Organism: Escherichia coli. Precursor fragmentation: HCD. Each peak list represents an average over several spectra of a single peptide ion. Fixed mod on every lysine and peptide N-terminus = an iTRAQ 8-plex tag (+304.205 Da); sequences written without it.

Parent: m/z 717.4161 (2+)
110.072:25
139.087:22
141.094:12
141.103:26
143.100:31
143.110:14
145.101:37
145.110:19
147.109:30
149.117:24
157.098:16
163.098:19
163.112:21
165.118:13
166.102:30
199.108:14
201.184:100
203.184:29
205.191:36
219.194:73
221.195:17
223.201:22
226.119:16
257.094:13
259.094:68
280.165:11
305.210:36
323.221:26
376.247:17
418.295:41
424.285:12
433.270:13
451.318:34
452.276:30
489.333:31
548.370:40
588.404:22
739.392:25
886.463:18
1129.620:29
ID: FTGEFPK 0.90
Elemental formula: C54[13C]14H104N14[15N]2O17 | Cleavages seen: 4 of 6 | Order not fixed by the main ion series: T2-E4
Peak assignments:
110.072:25 = ?
139.087:22 = ?
141.094:12 = ?
141.103:26 = ?
143.100:31 = ?
143.110:14 = ?
145.101:37 = ?
145.110:19 = ?
147.109:30 = ?
149.117:24 = ?
157.098:16 = ?
163.098:19 = ?
163.112:21 = ?
165.118:13 = ?
166.102:30 = ?
199.108:14 = ?
201.184:100 = ?
203.184:29 = ?
205.191:36 = ?
219.194:73 = ?
221.195:17 = ?
223.201:22 = ?
226.119:16 = ?
257.094:13 = ?
259.094:68 = ?
280.165:11 = ?
305.210:36 = tag ion
323.221:26 = ?
376.247:17 = ?
418.295:41 = ?
424.285:12 = a1
433.270:13 = ?
451.318:34 = y1
452.276:30 = b1
489.333:31 = ?
548.370:40 = y2
588.404:22 = ?
739.392:25 = b4
886.463:18 = b5
1129.620:29 = ?